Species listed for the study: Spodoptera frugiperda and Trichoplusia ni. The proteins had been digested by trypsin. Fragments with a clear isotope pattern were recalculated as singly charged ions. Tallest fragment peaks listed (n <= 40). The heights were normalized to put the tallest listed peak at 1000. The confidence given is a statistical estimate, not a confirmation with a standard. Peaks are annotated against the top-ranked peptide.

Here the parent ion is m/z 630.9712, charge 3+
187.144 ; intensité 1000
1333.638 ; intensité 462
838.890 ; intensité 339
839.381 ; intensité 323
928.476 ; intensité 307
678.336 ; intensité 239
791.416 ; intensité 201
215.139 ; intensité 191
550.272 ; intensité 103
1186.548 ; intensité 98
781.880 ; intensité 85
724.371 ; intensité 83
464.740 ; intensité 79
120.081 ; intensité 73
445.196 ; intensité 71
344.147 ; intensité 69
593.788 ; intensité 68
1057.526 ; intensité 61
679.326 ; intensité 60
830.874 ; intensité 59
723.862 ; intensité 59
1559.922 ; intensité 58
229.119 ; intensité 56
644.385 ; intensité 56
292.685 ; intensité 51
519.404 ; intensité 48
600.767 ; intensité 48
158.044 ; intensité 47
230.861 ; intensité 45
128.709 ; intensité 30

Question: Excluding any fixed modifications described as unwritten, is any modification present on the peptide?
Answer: No.

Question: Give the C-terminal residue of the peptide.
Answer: Arginine, R.

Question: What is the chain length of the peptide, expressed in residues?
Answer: 15 residues in total.

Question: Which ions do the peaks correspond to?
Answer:
120.081,F immonium
187.144,a2
215.139,b2
229.119,int. LD
344.147,int. LDD
445.196,b4
464.740,y7(2+)
550.272,y4
593.788,y9(2+)
678.336,y5
723.862,y11(2+)
791.416,y6
838.890,y13(2+)
928.476,y7
1057.526,y8
1186.548,y9
1333.638,y10

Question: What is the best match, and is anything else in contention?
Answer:
1. TLDDIFEEHLQNFNR - high, 99%

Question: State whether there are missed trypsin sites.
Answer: None were missed.

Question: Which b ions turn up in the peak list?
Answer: b2 and b4.

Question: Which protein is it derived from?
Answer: Amphiphysin isoform X1 (LOC118268175, A0A9R0EB37, Spodoptera frugiperda), residues 34 to 48; number of other genes with the same peptide: 2.